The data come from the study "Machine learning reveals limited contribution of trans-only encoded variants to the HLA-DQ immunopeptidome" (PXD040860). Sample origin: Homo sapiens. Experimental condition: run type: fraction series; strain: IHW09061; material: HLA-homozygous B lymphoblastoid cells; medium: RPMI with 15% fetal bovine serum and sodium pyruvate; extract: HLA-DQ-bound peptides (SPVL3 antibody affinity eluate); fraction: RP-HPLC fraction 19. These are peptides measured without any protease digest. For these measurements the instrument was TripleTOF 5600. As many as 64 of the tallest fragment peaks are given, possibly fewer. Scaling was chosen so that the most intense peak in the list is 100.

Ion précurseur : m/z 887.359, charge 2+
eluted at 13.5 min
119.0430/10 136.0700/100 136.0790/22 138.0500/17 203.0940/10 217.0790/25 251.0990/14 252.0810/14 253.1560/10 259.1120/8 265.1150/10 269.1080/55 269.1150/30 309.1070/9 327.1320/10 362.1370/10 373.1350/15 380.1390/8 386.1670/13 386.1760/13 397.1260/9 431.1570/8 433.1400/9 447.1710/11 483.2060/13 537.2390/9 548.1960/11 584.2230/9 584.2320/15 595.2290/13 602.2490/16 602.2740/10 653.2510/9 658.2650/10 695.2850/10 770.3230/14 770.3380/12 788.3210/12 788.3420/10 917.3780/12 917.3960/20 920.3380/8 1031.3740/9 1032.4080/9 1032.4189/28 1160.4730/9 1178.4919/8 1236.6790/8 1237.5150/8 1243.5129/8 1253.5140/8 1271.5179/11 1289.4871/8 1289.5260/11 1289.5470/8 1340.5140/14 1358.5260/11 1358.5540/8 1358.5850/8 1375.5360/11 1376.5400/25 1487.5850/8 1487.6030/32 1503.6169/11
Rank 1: GPSGSSEWEDEQSEYS
ID confidence: firm
Also possible: nothing close
Mods: none
Calculated mass: 1772.6649 Da
Intensity explained: 29%
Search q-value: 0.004
From protein: Stanniocalcin-2 (STC2, O76061)
Position in protein: 283-298
Stretches of unproven order: G1-S5, S6-E7, E11-Q12, Y15-S16
Peaks accounted for:
m/z 136.0790: Imm-Y
m/z 251.0990: y2-H2O
m/z 269.1150: y2
m/z 373.1350: internal-DEQ
m/z 380.1390: y3-H2O
m/z 386.1670: b5
m/z 431.1570: internal-WED
m/z 584.2320: b7-H2O
m/z 595.2290: y5-H2O
m/z 602.2490: b7
m/z 770.3230: b8-H2O
m/z 788.3210: b8
m/z 917.3780: b9
m/z 1032.4080: b10
m/z 1271.5179: b12-H2O
m/z 1289.4871: b12
m/z 1358.5260: b13-H2O
m/z 1376.5400: b13
m/z 1487.5850: b14-H2O